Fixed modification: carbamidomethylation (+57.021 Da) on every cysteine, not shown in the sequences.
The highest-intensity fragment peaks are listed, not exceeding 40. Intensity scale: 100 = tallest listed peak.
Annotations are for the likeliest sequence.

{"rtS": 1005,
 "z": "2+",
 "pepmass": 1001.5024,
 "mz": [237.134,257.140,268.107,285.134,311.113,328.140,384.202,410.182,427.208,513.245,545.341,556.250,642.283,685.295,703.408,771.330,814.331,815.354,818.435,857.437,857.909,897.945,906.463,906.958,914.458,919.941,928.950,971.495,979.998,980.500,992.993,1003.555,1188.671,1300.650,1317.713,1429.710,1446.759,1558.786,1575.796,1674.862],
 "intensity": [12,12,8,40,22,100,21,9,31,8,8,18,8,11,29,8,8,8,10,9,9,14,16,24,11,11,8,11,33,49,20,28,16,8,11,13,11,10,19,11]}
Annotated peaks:
545.341  y5
703.408  y7 +AS
818.435  y8 +D
1003.555  y10 +GK
1188.671  y12 +GK
1317.713  y13 +E
1446.759  y14 +E
1575.796  y15 +E
1674.862  y16 +V
906.463  y17(2+) +H
328.140  b2 +(+43.01)-FH
427.208  b3 +V
556.250  b4 +E
685.295  b5 +E
814.331  b6 +E
897.945  y17-17(2+)
919.941  b17-17(2+)
992.993  parent-17(2+)
237.134  int HV
906.958  y17(2+)+i
Assignment: (+43.01)-FHVEEEGKGKDASGNKVK - 99%
Formula: C85H136N26O30
Share of listed intensity explained: 57%
Cleavages seen: 10 of 17
From protein: Phosphoglycerate kinase 1 (PGK1, P00558)
Position in protein: 124-141
Taxon: Homo sapiens
Observed mass: 2000.990 Da
Residues the ladder does not order: G7-K8, G9-K10, A12-S13, G14-K18

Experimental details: Derived from Homo sapiens. Experimental condition: material: lung tissue; clinical group: lung squamous cell carcinoma tumor; method: label-free LC-MS/MS, Q Exactive, basic reversed-phase fractionation; fraction: bRPLC fraction 11. The digestion used trypsin. For these spectra the fragmentation method was HCD.